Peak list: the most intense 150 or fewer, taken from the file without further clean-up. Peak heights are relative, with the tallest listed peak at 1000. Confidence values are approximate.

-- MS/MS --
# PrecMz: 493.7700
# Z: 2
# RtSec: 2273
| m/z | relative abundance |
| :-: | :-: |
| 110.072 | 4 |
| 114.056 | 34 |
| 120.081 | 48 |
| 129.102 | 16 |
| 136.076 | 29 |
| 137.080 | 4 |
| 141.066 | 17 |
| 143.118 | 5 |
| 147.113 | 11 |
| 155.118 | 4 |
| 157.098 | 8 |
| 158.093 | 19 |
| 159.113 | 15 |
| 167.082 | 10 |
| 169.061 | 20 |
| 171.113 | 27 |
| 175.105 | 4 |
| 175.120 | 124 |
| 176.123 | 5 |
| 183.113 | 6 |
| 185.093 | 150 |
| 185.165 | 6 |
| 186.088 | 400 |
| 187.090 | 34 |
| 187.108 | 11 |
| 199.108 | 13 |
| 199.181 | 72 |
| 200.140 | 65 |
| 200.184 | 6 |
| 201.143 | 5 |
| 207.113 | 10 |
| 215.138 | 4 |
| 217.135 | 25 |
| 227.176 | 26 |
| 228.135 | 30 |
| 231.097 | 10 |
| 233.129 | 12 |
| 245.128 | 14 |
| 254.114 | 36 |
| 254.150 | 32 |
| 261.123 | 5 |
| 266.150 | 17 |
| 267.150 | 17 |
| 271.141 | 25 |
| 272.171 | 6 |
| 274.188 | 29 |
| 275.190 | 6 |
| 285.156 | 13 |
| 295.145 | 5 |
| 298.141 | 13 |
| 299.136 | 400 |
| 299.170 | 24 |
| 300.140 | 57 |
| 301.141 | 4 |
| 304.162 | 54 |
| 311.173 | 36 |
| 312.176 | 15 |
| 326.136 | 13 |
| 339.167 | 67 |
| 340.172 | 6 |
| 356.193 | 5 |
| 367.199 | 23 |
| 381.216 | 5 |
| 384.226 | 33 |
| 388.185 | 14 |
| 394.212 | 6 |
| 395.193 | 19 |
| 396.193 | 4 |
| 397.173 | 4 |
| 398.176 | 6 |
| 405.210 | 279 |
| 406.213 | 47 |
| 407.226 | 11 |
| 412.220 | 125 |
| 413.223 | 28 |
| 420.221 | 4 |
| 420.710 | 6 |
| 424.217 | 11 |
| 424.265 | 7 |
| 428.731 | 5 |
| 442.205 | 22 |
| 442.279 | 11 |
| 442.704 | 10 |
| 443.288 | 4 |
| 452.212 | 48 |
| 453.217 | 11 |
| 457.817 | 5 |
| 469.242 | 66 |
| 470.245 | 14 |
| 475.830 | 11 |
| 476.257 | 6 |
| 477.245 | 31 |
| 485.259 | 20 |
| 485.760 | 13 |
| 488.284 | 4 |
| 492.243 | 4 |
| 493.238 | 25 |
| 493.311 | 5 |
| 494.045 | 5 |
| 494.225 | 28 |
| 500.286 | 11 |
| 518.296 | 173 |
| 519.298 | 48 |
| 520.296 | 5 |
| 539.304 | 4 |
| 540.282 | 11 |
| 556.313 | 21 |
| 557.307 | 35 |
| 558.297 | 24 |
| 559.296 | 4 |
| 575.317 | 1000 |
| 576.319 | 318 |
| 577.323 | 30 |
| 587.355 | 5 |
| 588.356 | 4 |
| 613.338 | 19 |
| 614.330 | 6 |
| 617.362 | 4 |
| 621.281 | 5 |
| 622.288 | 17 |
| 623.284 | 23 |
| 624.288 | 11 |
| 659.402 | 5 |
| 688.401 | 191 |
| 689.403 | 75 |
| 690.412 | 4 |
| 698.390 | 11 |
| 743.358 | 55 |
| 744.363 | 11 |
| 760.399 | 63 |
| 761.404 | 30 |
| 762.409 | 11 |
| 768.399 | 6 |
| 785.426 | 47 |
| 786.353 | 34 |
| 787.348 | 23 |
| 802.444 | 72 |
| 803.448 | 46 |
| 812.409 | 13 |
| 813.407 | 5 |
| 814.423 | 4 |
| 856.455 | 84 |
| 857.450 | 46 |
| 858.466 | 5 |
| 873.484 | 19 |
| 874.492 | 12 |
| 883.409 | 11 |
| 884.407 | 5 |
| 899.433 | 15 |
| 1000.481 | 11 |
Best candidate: [Acetyl]-AANLGLTER
Reliability: confident
Modified residues: acetylation on the N-terminus; Chemical formula: C41H71N13O15; Mass error: +6.3 ppm; Intensity explained: 74%; Protein: Homeobox protein CDX-1 (CDX1, P47902); Protein positions: 188-196; Measured neutral mass: 985.525 Da
Identified fragments:
m/z 575.317: y5
m/z 186.088: internal-AN
m/z 299.136: b3
m/z 576.319: y5 iso1
m/z 405.210: y3
m/z 688.401: y6
m/z 518.296: y4
m/z 185.093: b2
m/z 412.220: b4
m/z 175.120: y1
m/z 856.455: y8-NH3
m/z 689.403: y6 iso1
m/z 802.444: y7
m/z 469.242: b5
m/z 200.140: internal-NL-CO
m/z 300.140: b3 iso1
m/z 304.162: y2
m/z 452.212: b5-NH3
m/z 519.298: y4 iso1
m/z 406.213: y3 iso1
m/z 803.448: y7 iso1
m/z 557.307: y5-H2O
m/z 187.090: internal-AN iso1
m/z 114.056: b1
m/z 384.226: a4
m/z 228.135: internal-NL
m/z 577.323: y5 iso2
m/z 413.223: b4 iso1
m/z 171.113: internal-LG
m/z 271.141: a3
m/z 299.170: internal-ANL
m/z 485.259: p-NH3++
m/z 158.093: y1-NH3
m/z 873.484: y8
m/z 395.193: b4-NH3
m/z 388.185: y3-NH3
m/z 470.245: b5 iso1
m/z 485.760: p-NH3++ iso1
m/z 285.156: internal-NLG
m/z 874.492: y8 iso1
m/z 500.286: y4-H2O
m/z 453.217: b5-NH3 iso1
m/z 231.097: internal-TE
m/z 167.082: b2-H2O
m/z 157.098: a2
m/z 394.212: b4-H2O
m/z 201.143: internal-NL-CO iso1
m/z 176.123: y1 iso1
m/z 143.118: internal-LG-CO
m/z 356.193: internal-ANLG
m/z 428.731: y8-NH3++
m/z 396.193: b4-NH3 iso1
m/z 301.141: b3 iso2
m/z 690.412: y6 iso2
m/z 215.138: internal-LT

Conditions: Source organism: Homo sapiens. The fragments were produced by HCD.